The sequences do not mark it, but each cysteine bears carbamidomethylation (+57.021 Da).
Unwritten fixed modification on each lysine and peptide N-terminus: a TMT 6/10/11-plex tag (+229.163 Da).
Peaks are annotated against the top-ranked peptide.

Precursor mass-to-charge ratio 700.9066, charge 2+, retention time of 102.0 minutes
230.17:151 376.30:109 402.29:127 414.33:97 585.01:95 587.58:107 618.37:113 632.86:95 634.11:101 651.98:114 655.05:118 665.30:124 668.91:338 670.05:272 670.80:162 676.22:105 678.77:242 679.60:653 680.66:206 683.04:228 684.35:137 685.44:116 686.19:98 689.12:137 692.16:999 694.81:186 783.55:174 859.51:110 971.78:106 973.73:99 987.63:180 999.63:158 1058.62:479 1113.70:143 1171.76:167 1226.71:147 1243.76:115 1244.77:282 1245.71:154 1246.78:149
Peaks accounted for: y3 402.29, y5 618.37, y7 859.51, y8 987.63, y9 1058.62, b2 414.33, b5 783.55, b7 999.63, b8 1113.70, b9 1226.71, p-H2O(2+) 692.16
Likeliest peptide: LAQQLSENLR (0.99)
Molecular formula: C57[13C]4H106N17[15N]O19
Calculated monoisotopic mass: 1399.7986 Da
Explained intensity: 35%
Protein match: Phospholipid-transporting ATPase ABCA3 (Abca3, Q8R420)
Neutral mass: 1399.799 Da

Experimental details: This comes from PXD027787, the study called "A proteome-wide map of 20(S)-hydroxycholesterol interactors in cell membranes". The sample was obtained from Mus musculus. The sample: strain: NIH3T3; material: cell lysate; extract: biotinylated 20(S)-hydroxycholesterol probe pulldown; method: TMT6plex labelling, real-time search. Peptides were generated by digestion with trypsin. Fragmentation technique: CID. Fragment tolerance: 0.5 m/z.